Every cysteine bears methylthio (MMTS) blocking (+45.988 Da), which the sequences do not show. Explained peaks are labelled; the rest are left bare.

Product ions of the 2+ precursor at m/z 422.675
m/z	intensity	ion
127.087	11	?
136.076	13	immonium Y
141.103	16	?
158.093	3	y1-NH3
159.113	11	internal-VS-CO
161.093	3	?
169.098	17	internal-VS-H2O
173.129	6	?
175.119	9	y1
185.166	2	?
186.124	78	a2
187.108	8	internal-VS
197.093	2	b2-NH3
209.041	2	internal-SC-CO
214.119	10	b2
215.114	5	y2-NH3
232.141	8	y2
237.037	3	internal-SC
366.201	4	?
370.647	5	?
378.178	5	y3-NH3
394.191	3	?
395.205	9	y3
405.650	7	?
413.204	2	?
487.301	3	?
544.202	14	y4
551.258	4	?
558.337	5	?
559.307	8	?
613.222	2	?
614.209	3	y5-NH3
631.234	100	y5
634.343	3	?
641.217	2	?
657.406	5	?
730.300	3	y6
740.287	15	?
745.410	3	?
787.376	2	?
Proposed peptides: {"NVSCYGR": 0.99}
Modifications: only the fixed ones; Formula: C33H53N11O11S2; Share of listed intensity explained: 73%; Cleavages seen: 6 of 6; Precursor neutral mass: 843.335 Da

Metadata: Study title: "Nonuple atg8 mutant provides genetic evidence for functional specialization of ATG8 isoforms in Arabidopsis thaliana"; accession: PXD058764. The sample comes from Arabidopsis thaliana. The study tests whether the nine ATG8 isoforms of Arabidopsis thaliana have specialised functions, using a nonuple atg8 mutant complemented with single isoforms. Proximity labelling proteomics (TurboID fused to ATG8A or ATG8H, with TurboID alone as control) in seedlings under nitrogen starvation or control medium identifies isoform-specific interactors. Digested with trypsin. The instrument in this experiment was Orbitrap Exploris 480; ions were fragmented by HCD.